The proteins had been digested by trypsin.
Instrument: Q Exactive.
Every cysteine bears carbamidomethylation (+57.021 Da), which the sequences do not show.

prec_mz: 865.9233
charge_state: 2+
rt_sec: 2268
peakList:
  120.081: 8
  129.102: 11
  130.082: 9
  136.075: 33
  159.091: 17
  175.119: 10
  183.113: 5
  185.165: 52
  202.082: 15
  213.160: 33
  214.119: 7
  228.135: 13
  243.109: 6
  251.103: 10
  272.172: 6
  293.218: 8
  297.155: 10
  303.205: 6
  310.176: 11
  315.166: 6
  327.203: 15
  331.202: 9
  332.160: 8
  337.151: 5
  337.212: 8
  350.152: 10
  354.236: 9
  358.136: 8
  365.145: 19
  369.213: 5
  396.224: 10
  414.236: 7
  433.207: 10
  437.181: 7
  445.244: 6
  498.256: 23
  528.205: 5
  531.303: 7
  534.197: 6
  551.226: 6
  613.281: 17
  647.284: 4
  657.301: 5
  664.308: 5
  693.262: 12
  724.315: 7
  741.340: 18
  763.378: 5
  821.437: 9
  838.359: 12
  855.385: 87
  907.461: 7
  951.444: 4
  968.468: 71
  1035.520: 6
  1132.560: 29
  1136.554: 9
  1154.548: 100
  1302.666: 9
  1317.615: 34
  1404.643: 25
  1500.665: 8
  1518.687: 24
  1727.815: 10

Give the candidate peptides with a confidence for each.
VLNSYWINQDSTYK (near certain, 99%)

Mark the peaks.
310.176 y2; 498.256 y4; 613.281 y5; 741.340 y6; 855.385 y7; 968.468 y8; 1154.548 y9; 1317.615 y10; 1404.643 y11; 1518.687 y12; 213.160 b2; 327.203 b3; 414.236 b4; 763.378 b6; 129.102 y1-H2O; 724.315 y6-NH3; 838.359 y7-NH3; 951.444 y8-NH3; 1500.665 y12-H2O; 396.224 b4-H2O; 185.165 a2; 202.082 internal-NS; 228.135 internal-LN; 243.109 internal-NQ; 251.103 internal-SY; 297.155 internal-LNS-H2O; 315.166 internal-LNS; 350.152 internal-YW; 358.136 internal-NQD; 365.145 internal-NSY; 437.181 internal-SYW; 551.226 internal-NSYW; 136.075 imm(Y); 159.091 imm(W)

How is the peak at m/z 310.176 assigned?
The peak at m/z 310.176 is y2: the last 2 residues (YK), charge 1+.

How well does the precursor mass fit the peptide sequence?
Calculated m/z: 865.9229; error: +0.5 ppm.

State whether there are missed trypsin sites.
No missed sites.